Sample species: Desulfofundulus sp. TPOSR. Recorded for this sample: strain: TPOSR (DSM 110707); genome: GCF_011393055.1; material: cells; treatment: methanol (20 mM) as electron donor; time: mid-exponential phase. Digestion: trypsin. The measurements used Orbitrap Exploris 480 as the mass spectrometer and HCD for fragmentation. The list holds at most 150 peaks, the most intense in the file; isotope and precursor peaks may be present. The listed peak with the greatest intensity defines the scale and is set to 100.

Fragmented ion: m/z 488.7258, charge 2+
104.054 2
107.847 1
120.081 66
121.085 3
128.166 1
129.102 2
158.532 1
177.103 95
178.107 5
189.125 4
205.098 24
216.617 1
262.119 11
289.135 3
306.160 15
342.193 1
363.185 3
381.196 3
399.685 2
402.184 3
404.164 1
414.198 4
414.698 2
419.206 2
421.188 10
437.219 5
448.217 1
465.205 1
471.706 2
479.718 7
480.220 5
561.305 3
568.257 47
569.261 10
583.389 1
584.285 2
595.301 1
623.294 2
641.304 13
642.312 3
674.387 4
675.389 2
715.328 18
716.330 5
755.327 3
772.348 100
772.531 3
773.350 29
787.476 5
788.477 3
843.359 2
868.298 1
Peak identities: y2 = 306.160; y3 = 421.188; y4 = 568.257; y5 = 715.328; y6 = 772.348; b2 = 205.098; b3 = 262.119; b7(2+) = 414.198; y2-NH3 = 289.135; y3-NH3 = 404.164; y6-NH3 = 755.327; a2 = 177.103; precursor-H2O(2+) = 479.718; FDR internal = 419.206; immonium M = 104.054; immonium F = 120.081; immonium F isotope = 121.085; a2 isotope = 178.107; b7(2+) isotope = 414.698; precursor-H2O(2+) isotope = 480.220; y4 isotope = 569.261; y5 isotope = 716.330; y6 isotope = 773.350
Putative peptide: GFGFFDRM - 99%
Modified residues: none
Molecular formula: C46H61N11O11S
Theoretical neutral mass: 975.4273 Da
Error: +10.0 ppm
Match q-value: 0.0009
Precursor neutral mass: 975.437 Da
Residues whose order the peaks leave open: G1-F2